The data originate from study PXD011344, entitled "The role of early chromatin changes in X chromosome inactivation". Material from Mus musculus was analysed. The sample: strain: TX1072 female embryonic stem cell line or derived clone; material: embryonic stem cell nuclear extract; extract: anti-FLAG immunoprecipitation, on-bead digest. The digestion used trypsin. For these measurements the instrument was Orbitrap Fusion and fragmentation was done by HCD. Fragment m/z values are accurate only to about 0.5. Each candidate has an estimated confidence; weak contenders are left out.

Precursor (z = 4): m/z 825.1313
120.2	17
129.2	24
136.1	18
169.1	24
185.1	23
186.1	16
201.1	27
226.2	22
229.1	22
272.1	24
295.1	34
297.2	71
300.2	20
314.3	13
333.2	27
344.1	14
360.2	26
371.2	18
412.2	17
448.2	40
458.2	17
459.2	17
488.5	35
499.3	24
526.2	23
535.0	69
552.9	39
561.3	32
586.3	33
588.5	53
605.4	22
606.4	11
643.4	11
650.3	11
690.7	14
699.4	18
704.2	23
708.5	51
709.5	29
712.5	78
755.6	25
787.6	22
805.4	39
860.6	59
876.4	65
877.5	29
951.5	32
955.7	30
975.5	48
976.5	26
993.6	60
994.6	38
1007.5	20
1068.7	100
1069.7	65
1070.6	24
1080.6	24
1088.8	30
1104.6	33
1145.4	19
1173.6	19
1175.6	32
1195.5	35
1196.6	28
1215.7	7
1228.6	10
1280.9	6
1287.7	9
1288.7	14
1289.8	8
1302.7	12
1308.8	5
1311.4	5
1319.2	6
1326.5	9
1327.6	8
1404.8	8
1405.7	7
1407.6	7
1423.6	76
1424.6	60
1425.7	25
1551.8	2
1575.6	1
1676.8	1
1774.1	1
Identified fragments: {"y3 +ASR": 333.2, "y4 +D": 448.2, "y5 +I": 561.3, "y6 +F": 708.5, "y8 +NE": 951.5, "y9 +E": 1080.6, "y10 +D": 1195.5, "y11 +M": 1326.5, "y12 +P": 1423.6, "y12++": 712.5, "y13 +Q": 1551.8, "y15++ +PA": 860.6, "b5": 605.4, "b7 +EA": 805.4, "b8 +A": 876.4, "b9 +V": 975.5, "b9++": 488.5, "b10 +E": 1104.6, "b10++": 552.9, "b11 +A": 1175.6, "b12 +L": 1288.7, "b22++": 1173.6, "b3-H2O": 360.2, "immonium F": 120.2, "b5 isotope": 606.4, "y6 isotope": 709.5, "b8 isotope": 877.5, "b9 isotope": 976.5, "y10 isotope": 1196.6, "b12 isotope": 1289.8, "y11 isotope": 1327.6, "y12 isotope": 1424.6}
Rank 1: FTEQVEAAVEALSSDPAQPMDENEFIDASR selected as M+1 - 0.90
PTMs: none
Explained intensity: 46%
Bonds covered: 18 of 29
Neutral mass: 3296.496 Da (M+1 peak)